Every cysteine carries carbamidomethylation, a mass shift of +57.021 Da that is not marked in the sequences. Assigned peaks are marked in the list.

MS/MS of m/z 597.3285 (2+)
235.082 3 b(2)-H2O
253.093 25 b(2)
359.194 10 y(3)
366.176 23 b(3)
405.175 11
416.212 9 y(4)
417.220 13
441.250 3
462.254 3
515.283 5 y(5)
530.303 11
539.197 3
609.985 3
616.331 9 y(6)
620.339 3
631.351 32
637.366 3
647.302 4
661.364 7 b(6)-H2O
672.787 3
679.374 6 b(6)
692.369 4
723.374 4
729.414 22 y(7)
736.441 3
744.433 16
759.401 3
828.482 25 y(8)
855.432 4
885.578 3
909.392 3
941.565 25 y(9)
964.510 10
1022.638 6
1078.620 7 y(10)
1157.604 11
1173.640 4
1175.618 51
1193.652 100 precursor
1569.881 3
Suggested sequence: DHIVLTVGPDK
Estimated probability: 0.99
Other contenders: none found
Molecular formula: C53H88N14O17; Monoisotopic mass: 1192.6452 Da; Error: -2.3 ppm; Explained intensity: 56%; Bond coverage: 8 of 10; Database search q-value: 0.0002; Protein's organism: Mus musculus; Order taken from the database: P9-K11

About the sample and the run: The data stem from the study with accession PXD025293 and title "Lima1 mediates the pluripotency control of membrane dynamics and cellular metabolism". Sample origin: Mus musculus. The digest was prepared with trypsin. Measured on timsTOF Pro. The software merged each recognised isotope cluster into one peak at charge 1.